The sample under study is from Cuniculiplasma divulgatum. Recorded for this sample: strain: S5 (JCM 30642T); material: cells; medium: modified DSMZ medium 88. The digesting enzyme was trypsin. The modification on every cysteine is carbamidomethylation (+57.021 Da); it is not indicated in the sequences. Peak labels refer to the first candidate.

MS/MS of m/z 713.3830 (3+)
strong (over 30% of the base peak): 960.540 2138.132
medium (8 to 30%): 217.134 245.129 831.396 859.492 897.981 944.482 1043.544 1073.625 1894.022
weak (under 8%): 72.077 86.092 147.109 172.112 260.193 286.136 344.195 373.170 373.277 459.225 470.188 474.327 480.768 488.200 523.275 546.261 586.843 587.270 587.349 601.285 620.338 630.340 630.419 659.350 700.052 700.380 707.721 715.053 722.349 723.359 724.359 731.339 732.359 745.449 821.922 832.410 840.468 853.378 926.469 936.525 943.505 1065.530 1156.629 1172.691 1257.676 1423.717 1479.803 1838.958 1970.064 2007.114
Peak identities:
mz,ion
2138.132,parent
960.540,y9
1073.625,y10
1894.022,y18
217.134,a2
859.492,y8
897.981,y17^2
245.129,b2
630.419,y6
474.327,y4
745.449,y7
1172.691,y11
480.768,y9^2
260.193,y2
1479.803,y14
2007.114,y19
840.468,y16^2
459.225,b4
853.378,b8
546.261,b5
344.195,b3
707.721,parent-NH3^3
373.277,y3
1065.530,b10
587.349,y11^2 iso1
586.843,y11^2
659.350,b6
943.505,y9-NH3
373.170,internal DSLG
Top candidate: MLVDSLGDIVITNDGVTILK plus a sodium ion in place of a proton (+21.982 Da), site not determined
Chance of being right: 90%
Close rivals: none
Neutral mass: 2137.127 Da